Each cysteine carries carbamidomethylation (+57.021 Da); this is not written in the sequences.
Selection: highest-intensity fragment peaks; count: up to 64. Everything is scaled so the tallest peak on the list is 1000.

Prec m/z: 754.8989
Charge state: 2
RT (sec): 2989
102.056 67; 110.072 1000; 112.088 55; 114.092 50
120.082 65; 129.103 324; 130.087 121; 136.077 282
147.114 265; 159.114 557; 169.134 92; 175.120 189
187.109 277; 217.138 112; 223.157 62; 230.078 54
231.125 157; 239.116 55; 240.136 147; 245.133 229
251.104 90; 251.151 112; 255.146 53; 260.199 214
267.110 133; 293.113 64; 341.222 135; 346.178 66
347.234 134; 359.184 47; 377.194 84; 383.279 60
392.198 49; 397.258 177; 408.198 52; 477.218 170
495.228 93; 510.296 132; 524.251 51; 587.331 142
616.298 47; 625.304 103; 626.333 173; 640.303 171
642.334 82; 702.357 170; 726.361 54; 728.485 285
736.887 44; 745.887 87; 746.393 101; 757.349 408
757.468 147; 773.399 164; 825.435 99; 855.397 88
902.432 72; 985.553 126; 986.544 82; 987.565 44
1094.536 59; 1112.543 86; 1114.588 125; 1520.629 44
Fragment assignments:
y1+ +K	147.114
y2+ +I	260.199
y3+ +H	397.258
y9+	985.553
y10+ +E	1114.588
y11++ +H	626.333
b4+	524.251
b10+	1112.543
b11++ +H	625.304
y1-H2O+	129.103
y1-NH3+	130.087
b2-H2O+	240.136
b3-H2O+	377.194
b10-H2O+	1094.536
b11-H2O++	616.298
a1+	102.056
prec-NH3++	746.393
immonium H	110.072
immonium F	120.082
Candidates: {"EKHEGGFDLVHIK": "almost certain"}
Molecular formula: C68H105N19O20; Calculated mass: 1507.7783 Da; Mass error: +3.3 ppm; Cleavages seen: 6 of 12; Residues whose order the peaks leave open: E1-K2, G5-V10

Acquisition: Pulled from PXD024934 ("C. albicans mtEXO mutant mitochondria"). The sample was prepared from Candida albicans. Sample conditions: material: isolated mitochondria; extract: FASP trypsin digest. Digestion enzyme: trypsin. Measured on LTQ Orbitrap Elite (HCD).